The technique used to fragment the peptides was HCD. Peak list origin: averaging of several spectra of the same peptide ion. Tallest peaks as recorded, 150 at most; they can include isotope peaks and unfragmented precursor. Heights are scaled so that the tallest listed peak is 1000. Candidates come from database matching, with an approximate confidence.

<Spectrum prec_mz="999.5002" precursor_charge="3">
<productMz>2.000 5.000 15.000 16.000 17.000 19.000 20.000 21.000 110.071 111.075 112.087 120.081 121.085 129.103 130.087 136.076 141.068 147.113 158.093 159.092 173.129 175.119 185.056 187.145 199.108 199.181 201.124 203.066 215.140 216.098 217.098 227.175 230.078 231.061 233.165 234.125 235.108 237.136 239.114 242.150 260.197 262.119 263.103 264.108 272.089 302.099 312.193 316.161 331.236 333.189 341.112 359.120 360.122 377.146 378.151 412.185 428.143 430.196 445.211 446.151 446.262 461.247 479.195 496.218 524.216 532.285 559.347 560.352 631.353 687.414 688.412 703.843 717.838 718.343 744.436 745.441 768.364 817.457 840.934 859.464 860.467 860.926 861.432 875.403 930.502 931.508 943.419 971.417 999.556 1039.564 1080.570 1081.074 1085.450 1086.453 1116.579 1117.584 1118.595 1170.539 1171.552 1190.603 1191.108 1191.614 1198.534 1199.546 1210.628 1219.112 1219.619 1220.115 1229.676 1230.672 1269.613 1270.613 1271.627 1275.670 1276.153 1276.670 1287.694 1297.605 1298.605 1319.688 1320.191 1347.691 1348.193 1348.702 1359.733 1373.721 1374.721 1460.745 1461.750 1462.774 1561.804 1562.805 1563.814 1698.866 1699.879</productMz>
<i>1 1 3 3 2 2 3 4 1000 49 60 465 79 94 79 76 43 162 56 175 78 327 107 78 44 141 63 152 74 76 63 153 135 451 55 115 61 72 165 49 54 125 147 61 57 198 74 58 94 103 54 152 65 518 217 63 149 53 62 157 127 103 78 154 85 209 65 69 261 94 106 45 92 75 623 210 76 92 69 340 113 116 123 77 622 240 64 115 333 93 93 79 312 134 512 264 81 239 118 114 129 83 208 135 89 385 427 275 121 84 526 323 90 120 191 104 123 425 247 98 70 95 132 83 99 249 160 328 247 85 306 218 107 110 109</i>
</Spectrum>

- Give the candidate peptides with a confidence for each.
  - DDAGSLGGYLHLVHTSSGLWADIVAQGTR (confidence 0.99)

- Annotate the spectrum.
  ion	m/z
immonium H	110.071
y7	744.436
y9	930.502
y10	1116.579
b2	231.061
y8	859.464
y14	1460.745
y1	175.119
y15	1561.804
y10 isotope	1117.584
y6	631.353
y13	1373.721
y14 isotope	1461.750
y9 isotope	931.508
y15 isotope	1562.805
y7 isotope	745.441
y5	532.285
b3	302.099
immonium W	159.092
internal HT	239.114
y13 isotope	1374.721
b5	446.151
b4	359.120
a2	203.066
b5-H2O	428.143
y11	1229.676
y8 isotope	860.467
y16	1698.866
y16 isotope	1699.879
y15 2nd isotope	1563.814
y3	333.189
y4	461.247
y25(2+)	1319.688
y23-H2O(2+)	1210.628
y14 2nd isotope	1462.774
y11 isotope	1230.672
y10 2nd isotope	1118.595
internal SL-CO	173.129
immonium Y	136.076
internal AGS	216.098
internal VH	237.136
y25(2+) isotope	1320.191
y16-H2O(2+)	840.934
b4 isotope	360.122
internal SL	201.124
immonium R-NH3	112.087
y3-NH3	316.161
y1-NH3	158.093
b4-H2O	341.112
immonium H isotope	111.075

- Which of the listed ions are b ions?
  b2, b3, b4 and b5.

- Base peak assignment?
  The ion immonium H accounts for m/z 110.071: the immonium ion of histidine.